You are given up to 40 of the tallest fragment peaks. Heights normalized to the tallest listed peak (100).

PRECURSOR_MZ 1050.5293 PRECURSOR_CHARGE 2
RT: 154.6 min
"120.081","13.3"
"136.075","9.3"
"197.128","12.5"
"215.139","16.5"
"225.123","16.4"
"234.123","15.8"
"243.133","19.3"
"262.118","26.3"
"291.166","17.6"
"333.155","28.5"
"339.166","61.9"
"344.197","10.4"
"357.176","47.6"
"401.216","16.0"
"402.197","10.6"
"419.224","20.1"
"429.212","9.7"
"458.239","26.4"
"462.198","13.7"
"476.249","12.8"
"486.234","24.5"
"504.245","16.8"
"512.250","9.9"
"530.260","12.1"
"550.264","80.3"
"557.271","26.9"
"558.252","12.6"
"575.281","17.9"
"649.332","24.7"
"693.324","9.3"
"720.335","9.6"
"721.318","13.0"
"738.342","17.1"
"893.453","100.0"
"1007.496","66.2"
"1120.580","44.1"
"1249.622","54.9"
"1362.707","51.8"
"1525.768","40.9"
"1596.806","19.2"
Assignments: 291.166 -> y_3 +GSK; 419.224 -> y_4 +Q; 550.264 -> y_5 +M; 649.332 -> y_6 +V; 893.453 -> y_8 +PF; 1007.496 -> y_9 +N; 1120.580 -> y_10 +I; 1249.622 -> y_11 +E; 1362.707 -> y_12 +L; 1525.768 -> y_13 +Y; 1596.806 -> y_14 +A; 243.133 -> b_2 +EL; 357.176 -> b_3 +N; 504.245 -> b_4 +F; 575.281 -> b_5 +A; 738.342 -> b_6 +Y; 401.216 -> y_4-H2O; 402.197 -> y_4-NH3; 225.123 -> b_2-H2O; 339.166 -> b_3-H2O; 486.234 -> b_4-H2O; 557.271 -> b_5-H2O; 558.252 -> b_5-NH3; 720.335 -> b_6-H2O; 721.318 -> b_6-NH3; 215.139 -> a_2; 476.249 -> a_4; 234.123 -> int. NF-CO; 262.118 -> int. NF; 333.155 -> int. NFA; 344.197 -> int. PFV; 458.239 -> int. NPFV; 120.081 -> immonium F; 136.075 -> immonium Y
Match: ELNFAYLEINPFVMQGSK
Confidence: 99%
Modified residues: none
Formula: C97H146N22O28S
Precursor mass error: +2.0 ppm
Explained intensity: 94%
Backbone bonds with an ion: 13 of 17
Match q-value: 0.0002

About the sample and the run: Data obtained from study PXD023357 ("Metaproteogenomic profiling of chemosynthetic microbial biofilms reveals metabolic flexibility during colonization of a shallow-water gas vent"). Sample details: organism: microbial mat metagenome (Epsilon- and Gammaproteobacteria); material: filamentous microbial biofilm; setting: shallow-water marine gas vent, about 3 m depth; extract: total protein, Laemmli buffer and urea, in-gel trypsin digest; method: label-free nanoLC-MS/MS, C18, Q Exactive HF, data-dependent acquisition. The digest was prepared with trypsin.